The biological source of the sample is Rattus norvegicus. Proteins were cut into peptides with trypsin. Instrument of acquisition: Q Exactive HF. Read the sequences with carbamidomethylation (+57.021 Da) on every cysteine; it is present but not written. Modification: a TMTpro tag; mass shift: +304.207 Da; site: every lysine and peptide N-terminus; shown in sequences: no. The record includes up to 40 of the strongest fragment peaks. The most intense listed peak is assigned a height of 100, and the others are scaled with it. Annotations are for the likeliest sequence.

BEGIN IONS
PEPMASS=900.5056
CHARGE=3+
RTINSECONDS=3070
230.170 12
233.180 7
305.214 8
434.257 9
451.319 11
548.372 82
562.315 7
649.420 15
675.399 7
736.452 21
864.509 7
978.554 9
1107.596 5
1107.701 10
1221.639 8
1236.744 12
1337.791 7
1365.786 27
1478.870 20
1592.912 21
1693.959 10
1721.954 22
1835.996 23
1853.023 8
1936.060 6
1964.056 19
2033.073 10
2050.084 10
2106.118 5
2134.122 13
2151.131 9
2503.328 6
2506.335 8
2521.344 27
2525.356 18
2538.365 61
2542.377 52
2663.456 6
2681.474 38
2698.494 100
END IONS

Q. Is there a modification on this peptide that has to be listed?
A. Modifications to report: none.

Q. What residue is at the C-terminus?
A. Lysine [K].

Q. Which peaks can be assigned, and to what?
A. y2 (548.372) | b6 (1365.786) | b10 (1835.996) | b9 (1721.954) | y4 (736.452) | b8 (1592.912) | b7 (1478.870) | b11 (1964.056) | y3 (649.420) | b13-18 (2134.122) | b5 (1236.744) | y1 (451.319) | b4 (1107.701) | b12-18 (2033.073) | a9 (1693.959) | b1 (434.257) | y6 (978.554) | y8 (1221.639) | intact tag (305.214) | b2 (562.315) | y5 (864.509) | a6 (1337.791) | b3 (675.399) | a11 (1936.060) | y7 (1107.596)

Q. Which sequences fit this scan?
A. EQLKEELNENQSTPK (99%)